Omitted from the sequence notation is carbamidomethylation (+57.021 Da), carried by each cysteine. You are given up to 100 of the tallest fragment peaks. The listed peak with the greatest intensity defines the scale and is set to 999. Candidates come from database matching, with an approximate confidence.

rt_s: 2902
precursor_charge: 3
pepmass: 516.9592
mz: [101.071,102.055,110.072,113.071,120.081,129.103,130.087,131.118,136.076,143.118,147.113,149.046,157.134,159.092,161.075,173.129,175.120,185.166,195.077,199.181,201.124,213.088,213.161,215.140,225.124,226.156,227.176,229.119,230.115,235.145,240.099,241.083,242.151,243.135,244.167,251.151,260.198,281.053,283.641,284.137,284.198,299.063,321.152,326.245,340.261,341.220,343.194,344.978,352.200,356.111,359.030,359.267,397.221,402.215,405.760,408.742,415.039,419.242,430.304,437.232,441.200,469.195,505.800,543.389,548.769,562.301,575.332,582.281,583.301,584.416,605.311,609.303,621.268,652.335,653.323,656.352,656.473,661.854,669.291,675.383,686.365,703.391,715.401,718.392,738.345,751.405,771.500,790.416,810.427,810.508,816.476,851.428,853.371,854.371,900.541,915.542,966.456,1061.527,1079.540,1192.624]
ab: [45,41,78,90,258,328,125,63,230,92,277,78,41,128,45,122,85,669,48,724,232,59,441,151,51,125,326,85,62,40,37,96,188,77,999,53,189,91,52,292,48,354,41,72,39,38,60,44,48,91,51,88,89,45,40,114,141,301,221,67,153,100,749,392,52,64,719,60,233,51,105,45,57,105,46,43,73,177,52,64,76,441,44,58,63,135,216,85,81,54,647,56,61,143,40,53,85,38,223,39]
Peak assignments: 102.055 [imm E], 110.072 [imm H], 129.103 [y1-H2O+], 130.087 [y1-NH3+], 147.113 [y1+], 199.181 [a2+], 226.156 [y2-H2O+], 227.176 [b2+], 244.167 [y2+], 340.261 [b3+], 548.769 [y10++], 605.311 [y11++], 661.854 [y12++], 715.401 [y7+], 718.392 [y13++]
Best match: LLLLDEHTAALDPK
ID confidence: 99%
PTMs: none
Chemical formula: C70H117N17O22
Theoretical neutral mass: 1547.8559 Da
Matched intensity: 23%
Observed mass: 1547.856 Da

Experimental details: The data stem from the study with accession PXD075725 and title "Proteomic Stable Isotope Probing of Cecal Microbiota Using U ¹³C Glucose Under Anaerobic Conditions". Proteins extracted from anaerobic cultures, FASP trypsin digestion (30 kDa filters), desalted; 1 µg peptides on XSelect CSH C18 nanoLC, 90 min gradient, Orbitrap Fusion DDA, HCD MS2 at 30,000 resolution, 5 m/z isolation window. The sample: organism: mouse cecal microbiota; treatment: 100% U-13C glucose labelling; medium: deoxygenated M9 medium with 0.3 g/L sodium thioglycolate; setting: anaerobic incubation. Digestion protease: trypsin. Tandem mass spectra were obtained on Orbitrap Fusion Lumos by means of HCD fragmentation.